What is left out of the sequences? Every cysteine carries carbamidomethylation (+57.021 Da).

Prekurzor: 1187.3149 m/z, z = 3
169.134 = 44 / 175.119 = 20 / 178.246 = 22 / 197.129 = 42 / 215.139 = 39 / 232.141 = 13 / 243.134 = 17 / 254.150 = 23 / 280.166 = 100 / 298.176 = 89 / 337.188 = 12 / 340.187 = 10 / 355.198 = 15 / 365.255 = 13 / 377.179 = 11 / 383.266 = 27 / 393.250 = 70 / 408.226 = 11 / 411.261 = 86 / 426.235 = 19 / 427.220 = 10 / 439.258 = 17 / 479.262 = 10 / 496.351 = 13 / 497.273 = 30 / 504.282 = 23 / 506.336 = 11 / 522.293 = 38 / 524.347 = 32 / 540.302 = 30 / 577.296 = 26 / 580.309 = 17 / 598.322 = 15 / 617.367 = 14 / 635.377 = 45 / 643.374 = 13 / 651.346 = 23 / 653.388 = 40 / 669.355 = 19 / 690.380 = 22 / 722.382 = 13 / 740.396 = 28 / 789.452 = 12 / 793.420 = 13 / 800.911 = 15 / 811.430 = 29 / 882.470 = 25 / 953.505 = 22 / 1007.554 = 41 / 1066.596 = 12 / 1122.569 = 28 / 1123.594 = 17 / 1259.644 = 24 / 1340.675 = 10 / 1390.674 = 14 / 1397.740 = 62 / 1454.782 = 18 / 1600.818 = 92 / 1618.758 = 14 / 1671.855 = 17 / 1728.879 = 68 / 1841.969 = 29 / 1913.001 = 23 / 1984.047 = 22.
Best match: EIPVTIIPGVTAATAAAAALGAPLMHDFAVISLSDR
How sure: 99%
Mods: none
Precursor error: +3.1 ppm
Explained intensity: 71%
Bond coverage: 21 of 35
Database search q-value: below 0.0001
Order taken from the database: E1-I2, P8-A17, P23-L24, F28-A29, S32-L33, S34-D35
Fragment matches: 175.119 [y(1) +R] | 377.179 [y(3) +SD] | 577.296 [y(5) +SL] | 690.380 [y(6) +I] | 789.452 [y(7) +V] | 1007.554 [y(9) +FA] | 504.282 [y(9) 2+] | 1122.569 [y(10) +D] | 1259.644 [y(11) +H] | 1390.674 [y(12) +M] | 1600.818 [y(14) +PL] | 800.911 [y(14) 2+] | 1671.855 [y(15) +A] | 1728.879 [y(16) +G] | 1841.969 [y(17) +L] | 1913.001 [y(18) +A] | 1984.047 [y(19) +A] | 1397.740 [y(29) 2+] | 243.134 [b(2) +EI] | 340.187 [b(3) +P] | 439.258 [b(4) +V] | 540.302 [b(5) +T] | 653.388 [b(6) +I] | 522.293 [b(5)-H2O] | 635.377 [b(6)-H2O] | 215.139 [a(2)] | 411.261 [a(4)] | 169.134 [int. PV-CO] | 197.129 [int. PV] | 254.150 [int. PGV] | 280.166 [int. PVT-H2O] | 298.176 [int. PVT] | 355.198 [int. PGVT] | 426.235 [int. PGVTA] | 497.273 [int. PGVTAA] | 524.347 [int. PVTII]

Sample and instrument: organism=Moorella thermoacetica ATCC 39073. The sample: strain: ATCC 39073. Enzyme used for proteolysis: trypsin. Mass spectrometer: Orbitrap Fusion Lumos. Fragmentation method: HCD.